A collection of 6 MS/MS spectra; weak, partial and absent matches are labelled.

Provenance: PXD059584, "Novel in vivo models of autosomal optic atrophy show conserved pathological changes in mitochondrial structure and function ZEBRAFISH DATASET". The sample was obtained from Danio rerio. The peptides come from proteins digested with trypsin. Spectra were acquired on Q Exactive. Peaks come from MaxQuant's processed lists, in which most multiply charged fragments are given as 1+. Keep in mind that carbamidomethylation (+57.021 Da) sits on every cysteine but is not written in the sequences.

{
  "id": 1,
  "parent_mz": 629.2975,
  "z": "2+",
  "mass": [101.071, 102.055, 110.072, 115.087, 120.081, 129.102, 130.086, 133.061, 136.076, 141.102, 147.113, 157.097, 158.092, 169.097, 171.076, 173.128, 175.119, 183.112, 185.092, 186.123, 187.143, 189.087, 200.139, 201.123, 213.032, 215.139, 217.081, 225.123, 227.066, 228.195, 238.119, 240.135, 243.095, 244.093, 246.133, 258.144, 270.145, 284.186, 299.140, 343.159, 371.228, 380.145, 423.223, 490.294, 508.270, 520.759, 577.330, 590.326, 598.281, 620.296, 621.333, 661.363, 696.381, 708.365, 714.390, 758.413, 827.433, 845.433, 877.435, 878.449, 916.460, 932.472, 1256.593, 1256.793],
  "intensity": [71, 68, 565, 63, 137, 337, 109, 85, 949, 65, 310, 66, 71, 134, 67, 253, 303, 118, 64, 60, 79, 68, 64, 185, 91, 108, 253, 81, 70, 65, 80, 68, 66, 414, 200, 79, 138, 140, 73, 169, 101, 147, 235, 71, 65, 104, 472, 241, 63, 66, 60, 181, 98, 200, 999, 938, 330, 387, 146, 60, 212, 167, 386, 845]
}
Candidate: TDYYHSTTIR isolated at M+1 (0.99)
Modifications: none
Bonds covered: 6 of 9
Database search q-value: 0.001
Order not shown by the fragments: T1-D2, T7-I9
Matched peaks: 110.072 [immonium H]; 136.076 [immonium Y]; 158.092 [y1-NH3]; 175.119 [y1]; 189.087 [a2]; 217.081 [b2]; 380.145 [b3]; 490.294 [y4]; 520.759 [y8^2]; 577.330 [y5]; 696.381 [y6-H2O]; 714.390 [y6]; 1256.593 [parent]

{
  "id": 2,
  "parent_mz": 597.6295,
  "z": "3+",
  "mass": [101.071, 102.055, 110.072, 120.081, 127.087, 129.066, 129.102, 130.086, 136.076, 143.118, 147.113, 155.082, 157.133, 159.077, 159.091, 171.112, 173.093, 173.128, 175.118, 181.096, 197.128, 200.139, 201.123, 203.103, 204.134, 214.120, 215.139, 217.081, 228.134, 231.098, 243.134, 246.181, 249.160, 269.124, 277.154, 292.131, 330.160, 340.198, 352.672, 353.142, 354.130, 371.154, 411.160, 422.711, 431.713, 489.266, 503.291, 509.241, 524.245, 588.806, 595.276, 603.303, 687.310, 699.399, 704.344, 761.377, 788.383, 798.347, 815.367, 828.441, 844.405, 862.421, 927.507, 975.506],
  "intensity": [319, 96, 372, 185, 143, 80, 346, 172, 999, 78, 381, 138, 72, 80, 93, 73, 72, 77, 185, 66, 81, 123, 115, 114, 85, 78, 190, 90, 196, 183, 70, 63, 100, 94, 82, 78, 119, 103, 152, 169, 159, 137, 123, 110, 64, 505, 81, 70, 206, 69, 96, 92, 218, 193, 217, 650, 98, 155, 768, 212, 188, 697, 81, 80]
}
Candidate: TDHGIYQITGTNPSGTK isolated at M+1 (0.99)
Modifications: none
Bonds covered: 11 of 16
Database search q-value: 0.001
Order not shown by the fragments: T1-D2, H3-G4, P13-T16
Matched peaks: 101.071 [immonium Q]; 110.072 [immonium H]; 129.102 [y1-H2O]; 130.086 [y1-NH3]; 136.076 [immonium Y]; 143.118 [internal GI-CO]; 147.113 [y1]; 159.077 [internal TG]; 171.112 [internal GI]; 197.128 [internal IT-H2O]; 215.139 [internal IT]; 217.081 [b2]; 249.160 [internal IY-CO]; 277.154 [internal IY]; 411.160 [b4]; 422.711 [y9-H2O^2]; 431.713 [y9^2]; 489.266 [y5]; 524.245 [b5]; 603.303 [y6]; 687.310 [b6]; 704.344 [y7]; 761.377 [y8]; 798.347 [b7-NH3]; 815.367 [b7]; 844.405 [y9-H2O]; 862.421 [y9]; 975.506 [y10]

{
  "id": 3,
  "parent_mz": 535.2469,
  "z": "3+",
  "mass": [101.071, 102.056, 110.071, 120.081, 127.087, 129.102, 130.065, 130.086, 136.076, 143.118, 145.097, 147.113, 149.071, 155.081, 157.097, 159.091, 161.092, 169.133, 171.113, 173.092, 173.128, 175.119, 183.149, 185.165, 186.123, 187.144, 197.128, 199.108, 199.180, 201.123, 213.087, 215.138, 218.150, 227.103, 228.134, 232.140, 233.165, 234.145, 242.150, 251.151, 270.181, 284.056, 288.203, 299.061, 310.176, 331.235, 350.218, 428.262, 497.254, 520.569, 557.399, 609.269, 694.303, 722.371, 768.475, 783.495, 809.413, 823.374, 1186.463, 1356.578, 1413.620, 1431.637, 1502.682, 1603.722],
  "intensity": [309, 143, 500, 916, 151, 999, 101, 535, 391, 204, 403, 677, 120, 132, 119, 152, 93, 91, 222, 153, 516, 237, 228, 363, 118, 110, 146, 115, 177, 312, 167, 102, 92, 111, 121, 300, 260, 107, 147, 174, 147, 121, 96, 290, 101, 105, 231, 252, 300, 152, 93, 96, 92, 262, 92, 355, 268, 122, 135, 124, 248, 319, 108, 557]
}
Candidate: TAFQNIEQSELGTK, carrying a calcium ion in place of two protons (+37.947 Da) at an undetermined site (0.30); alternatively TAETNTPSEDTHTAK isolated at M+1 (0.05)
Matched peaks, taking the likeliest candidate: 101.071 [immonium Q]; 102.056 [immonium E]; 120.081 [immonium F]; 129.102 [y1-H2O]; 130.086 [y1-NH3]; 145.097 [a2]; 147.113 [y1]; 155.081 [b2-H2O]; 173.092 [b2]; 201.123 [y4-NH3^2]; 1186.463 [b10]; 1356.578 [b12]; 1413.620 [y12-H2O]; 1431.637 [y12]; 1502.682 [y13]; 1603.722 [parent]

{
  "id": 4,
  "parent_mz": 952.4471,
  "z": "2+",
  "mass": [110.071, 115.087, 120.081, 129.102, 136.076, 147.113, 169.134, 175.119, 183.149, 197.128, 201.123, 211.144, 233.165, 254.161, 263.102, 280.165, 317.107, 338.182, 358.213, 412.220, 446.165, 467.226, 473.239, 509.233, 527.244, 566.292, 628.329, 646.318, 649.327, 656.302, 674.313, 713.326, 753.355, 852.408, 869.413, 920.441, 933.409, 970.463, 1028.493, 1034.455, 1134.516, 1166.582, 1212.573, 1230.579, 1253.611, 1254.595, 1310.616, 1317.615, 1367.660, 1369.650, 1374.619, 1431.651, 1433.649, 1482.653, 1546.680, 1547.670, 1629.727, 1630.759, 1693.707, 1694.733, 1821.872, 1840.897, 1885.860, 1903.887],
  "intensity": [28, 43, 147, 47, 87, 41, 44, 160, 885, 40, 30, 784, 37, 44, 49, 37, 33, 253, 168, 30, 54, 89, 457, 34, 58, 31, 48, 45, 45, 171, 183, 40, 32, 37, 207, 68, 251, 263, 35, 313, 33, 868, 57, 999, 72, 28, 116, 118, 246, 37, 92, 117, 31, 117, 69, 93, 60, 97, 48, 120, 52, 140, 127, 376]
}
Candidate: PLFDGGSPVTGYM[Oxidation]VEYR (0.99)
Modifications: oxidation on M13
Bonds covered: 14 of 16
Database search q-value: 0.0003
Order not shown by the fragments: P1-L2, P8-V9
Matched peaks: 120.081 [immonium F]; 136.076 [immonium Y]; 169.134 [internal PV-CO]; 175.119 [y1]; 183.149 [a2]; 197.128 [internal PV]; 201.123 [internal VT]; 211.144 [b2]; 263.102 [internal FD]; 317.107 [internal DGGS]; 338.182 [y2]; 358.213 [b3]; 467.226 [y3]; 473.239 [b4]; 566.292 [y4]; 646.318 [a7]; 649.327 [y5-CH4SO]; 656.302 [b7-H2O]; 674.313 [b7]; 713.326 [y5]; 753.355 [b8-H2O]; 869.413 [y7-CH4SO]; 920.441 [parent-CH4SO^2]; 933.409 [y7]; 970.463 [y8-CH4SO]; 1028.493 [b11]; 1034.455 [y8]; 1166.582 [y10-CH4SO]; 1212.573 [y10-H2O]; 1230.579 [y10]; 1253.611 [y11-CH4SO]; 1317.615 [y11]; 1367.660 [y13-CH4SO]; 1374.619 [y12]; 1431.651 [y13]; 1546.680 [y14]; 1547.670 [y14+i]; 1903.887 [parent]

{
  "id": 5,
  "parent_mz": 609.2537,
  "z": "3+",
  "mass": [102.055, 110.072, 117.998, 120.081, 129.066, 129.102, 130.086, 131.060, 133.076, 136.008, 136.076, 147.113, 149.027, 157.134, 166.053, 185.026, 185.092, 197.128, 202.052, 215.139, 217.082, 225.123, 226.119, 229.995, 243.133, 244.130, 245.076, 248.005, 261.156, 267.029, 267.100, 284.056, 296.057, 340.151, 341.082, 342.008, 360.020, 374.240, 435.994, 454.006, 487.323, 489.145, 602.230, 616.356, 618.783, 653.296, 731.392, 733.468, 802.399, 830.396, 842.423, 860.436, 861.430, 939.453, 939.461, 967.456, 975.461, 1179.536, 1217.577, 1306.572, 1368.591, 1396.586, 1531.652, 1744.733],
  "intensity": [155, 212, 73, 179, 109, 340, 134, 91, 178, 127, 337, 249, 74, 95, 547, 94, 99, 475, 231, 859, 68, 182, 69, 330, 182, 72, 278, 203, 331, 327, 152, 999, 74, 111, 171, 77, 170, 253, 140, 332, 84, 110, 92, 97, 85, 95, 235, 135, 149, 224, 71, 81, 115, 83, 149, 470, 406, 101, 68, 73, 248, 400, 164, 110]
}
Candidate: IRDMQWHPDGCYTM[Oxidation] (0.99)
Modifications: oxidation on M14
Bonds covered: 7 of 13
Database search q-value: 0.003
Order not shown by the fragments: I1-W6, P8-D9
Matched peaks: 102.055 [y1-CH4SO]; 110.072 [immonium H]; 136.076 [immonium Y]; 166.053 [y1]; 267.100 [y2]; 618.783 [b10^2]; 802.399 [a6]; 830.396 [b6]; 939.461 [a7]; 967.456 [b7]; 1179.536 [b9]; 1368.591 [a11]; 1396.586 [b11]

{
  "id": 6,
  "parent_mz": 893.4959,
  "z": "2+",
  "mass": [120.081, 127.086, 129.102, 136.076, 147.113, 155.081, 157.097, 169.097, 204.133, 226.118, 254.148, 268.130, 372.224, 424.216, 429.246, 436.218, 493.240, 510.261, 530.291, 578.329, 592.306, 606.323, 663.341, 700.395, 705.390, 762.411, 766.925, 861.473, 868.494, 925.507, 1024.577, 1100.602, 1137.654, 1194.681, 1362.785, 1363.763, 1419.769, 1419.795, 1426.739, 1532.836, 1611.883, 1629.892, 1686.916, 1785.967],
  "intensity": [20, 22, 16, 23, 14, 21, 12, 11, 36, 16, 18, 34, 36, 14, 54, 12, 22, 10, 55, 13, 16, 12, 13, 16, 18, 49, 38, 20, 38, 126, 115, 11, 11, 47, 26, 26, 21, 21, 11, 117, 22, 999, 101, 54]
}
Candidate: VGPP[Oxidation]GPAGIVGPAGLTGPAGK (0.90)
Modifications: oxidation on P4
Bonds covered: 16 of 20
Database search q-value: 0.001
Order not shown by the fragments: P6-A7, P12-A13, G14-L15, P18-A19
Matched peaks: 127.086 [internal GP-CO]; 129.102 [a2]; 147.113 [y1]; 155.081 [internal GP]; 157.097 [b2]; 169.097 [internal PA]; 204.133 [y2]; 226.118 [internal GPA]; 254.148 [b3]; 268.130 [internal GPP[Oxidation]]; 372.224 [y4]; 424.216 [b5]; 429.246 [y5]; 436.218 [internal PP[Oxidation]GPA]; 493.240 [internal PP[Oxidation]GPAG]; 530.291 [y6]; 592.306 [b7]; 700.395 [y8]; 762.411 [b9]; 766.925 [y18^2]; 861.473 [b10]; 868.494 [y10]; 925.507 [y11]; 1024.577 [y12]; 1137.654 [y13]; 1194.681 [y14]; 1362.785 [y16]; 1419.795 [y17]; 1532.836 [y18]; 1611.883 [y19-H2O]; 1629.892 [y19]; 1686.916 [y20]